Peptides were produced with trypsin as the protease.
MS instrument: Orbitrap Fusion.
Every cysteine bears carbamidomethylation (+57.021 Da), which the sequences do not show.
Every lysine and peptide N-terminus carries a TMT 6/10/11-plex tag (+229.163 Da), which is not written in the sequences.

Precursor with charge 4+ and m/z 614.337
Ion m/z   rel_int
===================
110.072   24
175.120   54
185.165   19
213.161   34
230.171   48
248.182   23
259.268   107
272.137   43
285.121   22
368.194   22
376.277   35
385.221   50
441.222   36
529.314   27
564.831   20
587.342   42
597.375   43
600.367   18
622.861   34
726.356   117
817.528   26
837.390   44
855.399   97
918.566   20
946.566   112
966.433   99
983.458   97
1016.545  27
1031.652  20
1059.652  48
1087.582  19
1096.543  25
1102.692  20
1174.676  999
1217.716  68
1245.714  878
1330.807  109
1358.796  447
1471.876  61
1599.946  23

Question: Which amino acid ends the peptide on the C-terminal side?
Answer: Glutamate, written E.

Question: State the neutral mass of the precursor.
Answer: The expression (m/z − 1.00728) × 4 evaluates to 2453.319 Da.

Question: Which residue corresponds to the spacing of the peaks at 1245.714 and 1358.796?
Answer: Difference 113.082, in line with leucine or isoleucine (L/I) (residue mass 113.084).

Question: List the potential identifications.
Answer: TKEEIDALIQELGDRHE 99%

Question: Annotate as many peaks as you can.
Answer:
y2 285.12
y3 441.22
y6 726.36
y7 855.40
y8 983.46
y9 1096.54
b3 817.53
b4 946.57
b5 1059.65
b6 1174.68
b7 1245.71
b8 1358.80
b9 1471.88
b10 1599.95
y7-H2O 837.39
y8-NH3 966.43
a4 918.57
a5 1031.65
a7 1217.72
a8 1330.81
int(DR) 272.14
imm. H 110.07
cleaved tag 230.17

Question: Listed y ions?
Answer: y2, y3, y6, y7, y8 and y9.